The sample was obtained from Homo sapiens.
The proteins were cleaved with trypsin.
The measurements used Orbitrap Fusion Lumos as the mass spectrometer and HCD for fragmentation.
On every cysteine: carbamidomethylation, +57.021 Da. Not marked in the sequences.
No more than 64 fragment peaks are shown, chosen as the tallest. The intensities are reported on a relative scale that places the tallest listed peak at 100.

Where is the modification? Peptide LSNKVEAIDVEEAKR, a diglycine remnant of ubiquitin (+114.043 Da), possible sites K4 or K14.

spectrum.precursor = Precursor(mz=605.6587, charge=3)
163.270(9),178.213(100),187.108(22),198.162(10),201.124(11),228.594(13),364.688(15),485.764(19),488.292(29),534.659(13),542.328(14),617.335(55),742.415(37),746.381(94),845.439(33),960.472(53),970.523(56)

The modification is assigned to K14: LSNKVEAIDVEEAK(gg)R. The ions y(4)+ at 617.335, y(5)+ at 746.381 and b(9)+ at 970.523 fit K14 and not K4.

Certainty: 0.99
Marked peaks:
488.292 y(3)+ +AK(gg)R
617.335 y(4)+ +E
746.381 y(5)+ +E
845.439 y(6)+ +V
960.472 y(7)+ +D
201.124 b(2)+ +LS
542.328 b(5)+ +NKV
742.415 b(7)+ +EA
970.523 b(9)+ +ID
485.764 b(9)++
364.688 y(5)-H2O++